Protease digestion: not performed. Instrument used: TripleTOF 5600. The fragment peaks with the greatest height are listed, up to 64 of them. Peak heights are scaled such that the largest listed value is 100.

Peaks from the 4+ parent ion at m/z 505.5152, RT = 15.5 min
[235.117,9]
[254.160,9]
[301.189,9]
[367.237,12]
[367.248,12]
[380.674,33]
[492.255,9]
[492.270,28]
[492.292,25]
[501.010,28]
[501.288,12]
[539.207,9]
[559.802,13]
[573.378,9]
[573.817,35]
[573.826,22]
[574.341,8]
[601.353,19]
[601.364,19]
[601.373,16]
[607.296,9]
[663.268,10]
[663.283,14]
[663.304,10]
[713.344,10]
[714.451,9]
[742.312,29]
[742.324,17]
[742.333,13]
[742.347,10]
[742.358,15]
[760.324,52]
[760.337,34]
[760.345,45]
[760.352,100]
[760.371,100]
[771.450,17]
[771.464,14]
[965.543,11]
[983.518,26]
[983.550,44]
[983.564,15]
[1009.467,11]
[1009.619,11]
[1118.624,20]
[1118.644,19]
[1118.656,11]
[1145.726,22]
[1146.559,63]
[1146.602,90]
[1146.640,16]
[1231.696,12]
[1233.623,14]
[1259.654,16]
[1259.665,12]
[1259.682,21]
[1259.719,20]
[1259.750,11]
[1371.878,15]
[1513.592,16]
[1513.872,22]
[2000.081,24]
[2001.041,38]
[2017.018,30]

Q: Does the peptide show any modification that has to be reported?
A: No, none.

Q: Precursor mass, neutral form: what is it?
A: 2018.032 Da, which is the difference m/z − 1.00728 multiplied by 4.

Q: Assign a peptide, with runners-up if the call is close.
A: RPIPHIGPDYIPTEEER (very strong)

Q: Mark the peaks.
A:
b2 254.160
b3 367.248
y6++ 380.674
b9++ 492.270
parent-H2O++++ 501.010
b10++ 573.817
b5 601.353
y5 663.304
b6 714.451
y6-H2O 742.333
y6 760.345
b7 771.464
b9-H2O 965.543
b9 983.550
b10 1146.602
a11 1231.696
b11 1259.682

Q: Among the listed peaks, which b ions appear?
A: b2, b3, b5, b6, b7, b9, b10 and b11.

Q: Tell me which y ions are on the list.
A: y5 and y6.

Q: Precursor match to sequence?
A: The computed m/z is 505.5128; the error is therefore +4.7 ppm.

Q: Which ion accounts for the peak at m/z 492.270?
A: Peak at m/z 492.270, assigned b9++: the first 9 residues (RPIPHIGPD), charge 2+.